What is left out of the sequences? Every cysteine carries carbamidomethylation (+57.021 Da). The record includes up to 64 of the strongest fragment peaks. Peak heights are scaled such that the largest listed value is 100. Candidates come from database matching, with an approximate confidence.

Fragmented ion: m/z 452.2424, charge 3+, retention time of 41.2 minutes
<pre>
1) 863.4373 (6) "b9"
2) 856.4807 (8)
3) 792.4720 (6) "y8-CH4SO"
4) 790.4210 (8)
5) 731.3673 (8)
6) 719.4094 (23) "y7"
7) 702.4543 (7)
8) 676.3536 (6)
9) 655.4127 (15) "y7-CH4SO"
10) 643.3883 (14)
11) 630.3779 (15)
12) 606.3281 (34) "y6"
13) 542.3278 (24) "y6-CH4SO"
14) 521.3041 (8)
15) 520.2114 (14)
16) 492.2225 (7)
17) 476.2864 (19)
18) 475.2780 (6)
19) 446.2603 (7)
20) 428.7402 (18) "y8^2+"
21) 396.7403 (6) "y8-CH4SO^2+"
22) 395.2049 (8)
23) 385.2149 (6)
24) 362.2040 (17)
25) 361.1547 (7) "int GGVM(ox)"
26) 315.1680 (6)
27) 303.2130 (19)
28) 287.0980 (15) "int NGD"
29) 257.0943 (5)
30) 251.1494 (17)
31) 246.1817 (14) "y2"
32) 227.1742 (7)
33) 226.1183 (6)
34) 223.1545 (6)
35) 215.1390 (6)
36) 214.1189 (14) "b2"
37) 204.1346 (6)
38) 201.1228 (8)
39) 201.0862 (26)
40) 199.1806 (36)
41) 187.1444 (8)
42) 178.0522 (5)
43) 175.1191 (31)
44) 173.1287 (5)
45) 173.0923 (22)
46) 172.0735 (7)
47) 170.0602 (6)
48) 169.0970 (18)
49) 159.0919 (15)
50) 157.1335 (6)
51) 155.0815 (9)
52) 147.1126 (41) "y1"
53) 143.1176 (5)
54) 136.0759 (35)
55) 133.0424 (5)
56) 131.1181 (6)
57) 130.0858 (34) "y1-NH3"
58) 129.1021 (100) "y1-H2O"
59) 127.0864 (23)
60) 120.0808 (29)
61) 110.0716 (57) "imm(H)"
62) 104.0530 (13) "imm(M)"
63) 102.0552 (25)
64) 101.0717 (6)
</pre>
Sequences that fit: {"VNGDLHIGGVM(ox)VK": 0.99}
PTMs: oxidation on M11
Chemical formula: C58H99N17O18S
Theoretical neutral mass: 1353.7075 Da
Error: -1.5 ppm
Explained intensity: 43%
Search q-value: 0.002
Organism: Dreissena polymorpha
Observed mass: 1353.705 Da

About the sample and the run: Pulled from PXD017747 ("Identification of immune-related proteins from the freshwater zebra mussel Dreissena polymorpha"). Sample organism: Dreissena polymorpha. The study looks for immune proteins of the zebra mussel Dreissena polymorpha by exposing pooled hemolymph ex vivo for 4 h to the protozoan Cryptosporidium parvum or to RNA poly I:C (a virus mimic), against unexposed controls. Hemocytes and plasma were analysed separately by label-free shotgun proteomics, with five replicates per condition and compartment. The protease used was trypsin. Data acquired on Q Exactive HF.